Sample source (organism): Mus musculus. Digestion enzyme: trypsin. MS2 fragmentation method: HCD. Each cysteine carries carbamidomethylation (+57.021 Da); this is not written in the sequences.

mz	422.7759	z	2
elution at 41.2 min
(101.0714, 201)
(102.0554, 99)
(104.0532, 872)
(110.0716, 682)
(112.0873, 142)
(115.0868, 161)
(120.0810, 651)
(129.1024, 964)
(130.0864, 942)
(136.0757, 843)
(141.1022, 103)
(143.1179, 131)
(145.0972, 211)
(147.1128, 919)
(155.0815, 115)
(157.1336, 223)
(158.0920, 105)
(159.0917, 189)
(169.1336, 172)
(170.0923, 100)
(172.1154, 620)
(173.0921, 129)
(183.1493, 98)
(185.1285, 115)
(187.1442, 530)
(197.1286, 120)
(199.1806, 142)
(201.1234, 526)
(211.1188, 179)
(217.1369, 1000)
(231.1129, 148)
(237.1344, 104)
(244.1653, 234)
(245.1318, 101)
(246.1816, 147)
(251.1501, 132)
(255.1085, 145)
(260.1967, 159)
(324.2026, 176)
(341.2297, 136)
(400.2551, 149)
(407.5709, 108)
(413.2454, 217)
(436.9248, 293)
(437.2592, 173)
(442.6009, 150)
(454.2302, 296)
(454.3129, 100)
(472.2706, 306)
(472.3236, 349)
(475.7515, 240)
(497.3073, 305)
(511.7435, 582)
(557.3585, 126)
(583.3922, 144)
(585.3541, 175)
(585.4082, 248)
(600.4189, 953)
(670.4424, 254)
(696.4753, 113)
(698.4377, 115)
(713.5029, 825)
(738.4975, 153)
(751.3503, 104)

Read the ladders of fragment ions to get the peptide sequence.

The precursor's neutral mass is 843.537 Da, given m/z 422.7759 and charge 2+.

Stepping through the y ions from the C-terminus, beginning from water plus a proton (19.018):
y1 147.1128: +128.0950 = K
y2 260.1967: +113.0839 = L/I
y? 600.4189: +340.2222 = a stretch that the mass alone does not identify
y? 713.5029: +113.0840 = L/I
MH+ minus the last y ion: 131.04 = M

The b-ion series, read from the N-terminus, with a start of 1.007 (one proton):
b2 245.1318: +244.1245 = maybe F + P, or L/I + M; order not shown
b4 472.2706: +227.1388 = maybe A + R, or L/I + N, or Q + V; order not shown
b5 585.3541: +113.0835 = L/I
b6 698.4377: +113.0836 = L/I
MH+ - H2O - last b ion: 128.10 = K

Combined: ML(227.1388 Da)LLK. These steps give only the mass of each gap. Mass does not tell L from I, so L stands for either.

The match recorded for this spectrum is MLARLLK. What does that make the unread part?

227.1388 Da is AR, whose residues add up to 227.138.
Whole peptide: calculated 843.536 Da, measured 843.537.

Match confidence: 0.99
Peak annotations: [(104.0532, "imm(M)"), (112.0873, "imm(R-NH3)"), (129.1024, "y1-H2O"), (130.0864, "y1-NH3"), (147.1128, "y1"), (217.1369, "a2"), (245.1318, "b2"), (260.1967, "y2"), (341.2297, "int. LAR"), (454.3129, "int. LARL"), (472.2706, "b4"), (557.3585, "a5"), (583.3922, "y5-NH3"), (585.3541, "b5"), (600.4189, "y5"), (670.4424, "a6"), (696.4753, "y6-NH3"), (698.4377, "b6"), (713.5029, "y6")]